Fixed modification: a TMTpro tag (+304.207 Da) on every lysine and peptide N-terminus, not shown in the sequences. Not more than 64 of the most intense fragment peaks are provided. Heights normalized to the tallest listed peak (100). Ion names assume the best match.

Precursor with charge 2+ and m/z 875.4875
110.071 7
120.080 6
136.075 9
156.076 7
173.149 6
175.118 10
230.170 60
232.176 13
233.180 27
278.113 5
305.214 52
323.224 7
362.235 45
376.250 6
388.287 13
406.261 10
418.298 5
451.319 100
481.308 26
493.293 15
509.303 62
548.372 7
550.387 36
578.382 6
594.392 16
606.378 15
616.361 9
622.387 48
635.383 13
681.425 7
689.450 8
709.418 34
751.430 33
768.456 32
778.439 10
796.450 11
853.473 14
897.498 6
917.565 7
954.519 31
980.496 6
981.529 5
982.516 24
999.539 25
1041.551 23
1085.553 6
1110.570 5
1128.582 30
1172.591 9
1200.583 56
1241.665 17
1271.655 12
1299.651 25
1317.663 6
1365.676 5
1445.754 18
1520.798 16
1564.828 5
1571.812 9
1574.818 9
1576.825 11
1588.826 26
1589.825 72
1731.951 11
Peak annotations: {"y(1)": 451.319, "b(2)": 509.303, "b(8)": 1200.583, "cleaved tag": 305.214, "b(3)": 622.387, "b(1)": 362.235, "y(2)": 550.387, "b(4)": 709.418, "y(3)-NH3": 751.430, "y(3)": 768.456, "y(5)": 954.519, "y(7)": 1128.582, "a(2)": 481.308, "b(9)": 1299.651, "b(7)": 982.516, "y(6)": 1041.551, "y(8)": 1241.665, "a(3)": 594.392, "b(6)": 853.473, "a(9)": 1271.655, "b(5)": 796.450, "b(5)-H2O": 778.439, "a(8)": 1172.591, "a(4)": 681.425, "y(4)": 897.498, "imm(F)": 120.080, "y(7)-H2O": 1110.570}
Likeliest peptide: GFLSSGEW[Dioxidation]VK (highly likely, 90%)
PTMs: dioxidation on W8
Chemical formula: C68[13C]14H126N14[15N]4O23
Monoisotopic mass: 1748.9594 Da
Cleavages seen: 9 of 9
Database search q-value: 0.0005
Precursor neutral mass: 1748.960 Da
Order not shown by the fragments: none

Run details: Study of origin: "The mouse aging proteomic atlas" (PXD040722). The sample derives from Mus musculus. Sample details: strain: C57BL/6J; genotype: wild type; mixed in run: ages 6, 15, 24 and 30 months. Proteins were proteolysed with trypsin. Which instrument? Orbitrap Fusion Lumos.